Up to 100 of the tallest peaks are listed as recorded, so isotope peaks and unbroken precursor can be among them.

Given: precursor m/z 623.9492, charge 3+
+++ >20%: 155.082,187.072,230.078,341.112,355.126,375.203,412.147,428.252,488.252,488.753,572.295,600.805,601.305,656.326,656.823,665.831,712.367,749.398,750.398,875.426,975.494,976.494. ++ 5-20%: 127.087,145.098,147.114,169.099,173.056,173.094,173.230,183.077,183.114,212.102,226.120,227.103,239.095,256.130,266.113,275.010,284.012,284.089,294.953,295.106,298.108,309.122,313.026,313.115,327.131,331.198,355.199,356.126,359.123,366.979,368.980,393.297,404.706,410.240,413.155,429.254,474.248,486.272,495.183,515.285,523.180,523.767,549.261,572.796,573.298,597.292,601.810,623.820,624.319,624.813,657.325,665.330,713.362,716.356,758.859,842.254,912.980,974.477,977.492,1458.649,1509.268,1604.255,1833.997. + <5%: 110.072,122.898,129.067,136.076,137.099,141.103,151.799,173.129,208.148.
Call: (-17.03)-QAGDGEEGPAPEPHSPPSK
Posterior probability: 99%
Mods: cyclisation to pyroglutamate on the N-terminus
Elemental formula: C79H116N22O31
Mass error: +4.3 ppm
Intensity explained: 66%
Protein match: Proline-rich transmembrane protein 2 (PRRT2, Q7Z6L0)
Residues: 188-206
Organism: Homo sapiens
Observed mass: 1868.826 Da
Order not fixed by the main ion series: Q1-A2, G3-D4, P11-E12, P13-H14, P17-S18
Peak annotations: 110.072 -> imm H, 129.067 -> int(AG), 141.103 -> int(PA-CO), 147.114 -> y1, 155.082 -> a2, 169.099 -> int(PA), 173.056 -> int(GD), 183.077 -> b2, 187.072 -> int(GE), 212.102 -> a3, 226.120 -> int(GPA), 227.103 -> int(PE), 230.078 -> int(GDG), 327.131 -> a4, 331.198 -> y3, 355.126 -> b4, 356.126 -> b4 isotope, 359.123 -> int(GDGE), 375.203 -> y7^2, 410.240 -> y4-H2O, 412.147 -> b5, 428.252 -> y4, 429.254 -> y4 isotope, 488.252 -> y9^2, 488.753 -> y9^2 isotope, 515.285 -> y5, 523.180 -> b6-H2O, 523.767 -> y10^2, 572.295 -> y11^2, 572.796 -> y11^2 isotope, 573.298 -> y11^2 2nd isotope, 600.805 -> y12^2, 601.305 -> y12^2 isotope, 601.810 -> y12^2 2nd isotope, 656.326 -> y13-H2O^2, 656.823 -> y13-H2O^2 isotope, 657.325 -> y13-H2O^2 2nd isotope, 665.330 -> y13^2, 749.398 -> y7, 750.398 -> y7 isotope, 975.494 -> y9, 976.494 -> y9 isotope, 977.492 -> y9 2nd isotope

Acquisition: Source organism: Homo sapiens. The method of fragmentation was HCD.